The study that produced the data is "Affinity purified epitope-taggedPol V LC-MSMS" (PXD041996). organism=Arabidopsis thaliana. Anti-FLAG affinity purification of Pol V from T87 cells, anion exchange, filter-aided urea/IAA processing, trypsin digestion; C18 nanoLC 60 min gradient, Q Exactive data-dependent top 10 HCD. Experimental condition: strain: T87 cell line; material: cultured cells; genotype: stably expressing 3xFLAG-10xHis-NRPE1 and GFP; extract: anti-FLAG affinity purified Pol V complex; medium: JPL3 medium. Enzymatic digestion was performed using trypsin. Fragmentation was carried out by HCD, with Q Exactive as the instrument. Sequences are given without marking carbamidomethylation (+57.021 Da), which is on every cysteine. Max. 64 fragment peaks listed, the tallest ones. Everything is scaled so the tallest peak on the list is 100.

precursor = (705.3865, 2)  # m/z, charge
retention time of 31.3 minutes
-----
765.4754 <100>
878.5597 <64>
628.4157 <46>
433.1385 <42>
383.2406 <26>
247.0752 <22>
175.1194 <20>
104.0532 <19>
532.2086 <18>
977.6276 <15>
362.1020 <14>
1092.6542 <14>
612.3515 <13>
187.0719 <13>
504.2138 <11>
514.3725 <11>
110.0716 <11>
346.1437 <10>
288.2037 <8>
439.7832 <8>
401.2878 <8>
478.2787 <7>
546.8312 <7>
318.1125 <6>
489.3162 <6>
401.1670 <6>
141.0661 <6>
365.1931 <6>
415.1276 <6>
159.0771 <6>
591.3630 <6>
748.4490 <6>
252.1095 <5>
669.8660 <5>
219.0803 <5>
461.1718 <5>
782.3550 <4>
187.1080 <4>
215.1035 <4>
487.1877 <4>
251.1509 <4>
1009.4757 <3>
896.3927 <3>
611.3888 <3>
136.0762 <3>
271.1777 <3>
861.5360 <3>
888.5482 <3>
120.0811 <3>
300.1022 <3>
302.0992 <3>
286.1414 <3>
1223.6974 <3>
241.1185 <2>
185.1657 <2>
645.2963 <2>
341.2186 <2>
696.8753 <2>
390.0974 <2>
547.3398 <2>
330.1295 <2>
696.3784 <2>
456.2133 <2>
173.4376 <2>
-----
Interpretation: ADMDVIHNLIIR
P(correct): 0.99
PTMs: none
Precursor mass error: +6.2 ppm
Bond coverage: 11 of 11
Observed mass: 1408.758 Da
Residues the ladder does not order: none
Peak identities: 104.0532: immonium M | 110.0716: immonium H | 159.0771: a2 | 175.1194: y1 | 187.0719: b2 | 187.1080: int DV-CO | 215.1035: int DV | 219.0803: int DM-CO | 247.0752: int DM | 251.1509: int IH | 252.1095: int HN | 271.1777: y2-NH3 | 288.2037: y2 | 300.1022: b3-H2O | 318.1125: b3 | 341.2186: int NLI | 346.1437: int MDV | 362.1020: int DMD | 365.1931: int IHN | 383.2406: y6(2+) | 401.2878: y3 | 415.1276: b4-H2O | 433.1385: b4 | 439.7832: y7(2+) | 461.1718: int DMDV | 478.2787: int IHNL | 489.3162: y8(2+) | 504.2138: a5 | 514.3725: y4 | 532.2086: b5 | 546.8312: y9(2+) | 611.3888: y5-NH3 | 612.3515: y10(2+) | 628.4157: y5 | 645.2963: b6 | 669.8660: y11(2+) | 696.3784: prec-H2O(2+) | 696.8753: prec-NH3(2+) | 748.4490: y6-NH3 | 765.4754: y6 | 782.3550: b7 | 861.5360: y7-NH3 | 878.5597: y7 | 896.3927: b8 | 977.6276: y8 | 1009.4757: b9 | 1092.6542: y9 | 1223.6974: y10